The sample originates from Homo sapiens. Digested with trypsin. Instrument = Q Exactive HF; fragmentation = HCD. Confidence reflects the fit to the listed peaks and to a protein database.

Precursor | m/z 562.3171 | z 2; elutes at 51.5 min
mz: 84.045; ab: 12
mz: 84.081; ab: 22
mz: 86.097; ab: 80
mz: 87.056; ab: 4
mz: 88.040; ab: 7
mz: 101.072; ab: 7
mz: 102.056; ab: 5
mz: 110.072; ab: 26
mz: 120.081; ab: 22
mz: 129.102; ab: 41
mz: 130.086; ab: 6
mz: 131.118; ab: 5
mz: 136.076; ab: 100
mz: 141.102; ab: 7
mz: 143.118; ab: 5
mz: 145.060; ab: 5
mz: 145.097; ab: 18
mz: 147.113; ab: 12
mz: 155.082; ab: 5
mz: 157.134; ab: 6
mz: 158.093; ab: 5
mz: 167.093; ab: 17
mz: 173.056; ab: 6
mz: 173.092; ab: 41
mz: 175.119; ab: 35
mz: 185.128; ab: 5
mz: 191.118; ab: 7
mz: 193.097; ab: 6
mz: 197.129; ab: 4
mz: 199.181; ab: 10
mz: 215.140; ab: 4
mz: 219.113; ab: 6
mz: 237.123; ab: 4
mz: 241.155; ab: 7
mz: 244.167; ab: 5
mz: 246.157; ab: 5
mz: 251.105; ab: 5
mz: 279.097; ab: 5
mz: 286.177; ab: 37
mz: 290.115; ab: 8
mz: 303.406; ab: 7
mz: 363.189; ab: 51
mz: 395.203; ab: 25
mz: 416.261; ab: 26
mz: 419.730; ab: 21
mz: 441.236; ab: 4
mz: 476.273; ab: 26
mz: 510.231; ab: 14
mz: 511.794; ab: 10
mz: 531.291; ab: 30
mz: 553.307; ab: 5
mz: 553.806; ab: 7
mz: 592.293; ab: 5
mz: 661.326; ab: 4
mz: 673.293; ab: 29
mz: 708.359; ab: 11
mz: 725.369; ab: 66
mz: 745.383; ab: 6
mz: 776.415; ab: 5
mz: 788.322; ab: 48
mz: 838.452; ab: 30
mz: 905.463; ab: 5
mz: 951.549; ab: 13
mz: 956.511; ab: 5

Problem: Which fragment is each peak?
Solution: 175.119: y_1; 246.157: y_2; 416.261: y_4; 531.291: y_5; 725.369: y_6; 363.189: y_6++; 838.452: y_7; 419.730: y_7++; 951.549: y_8; 476.273: y_8++; 511.794: y_9++; 173.092: b_2; 286.177: b_3; 708.359: b_6; 158.093: y_1-NH3; 155.082: b_2-H2O; 145.097: a_2; 553.307: parent-H2O++; 553.806: parent-NH3++; 145.060: DG-CO internal; 157.134: AL-CO internal; 173.056: DG internal; 185.128: AL internal; 86.097: imm. L/I; 88.040: imm. D; 110.072: imm. H

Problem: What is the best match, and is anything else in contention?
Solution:
1. TALIH(cam)DGLAR	good, 90%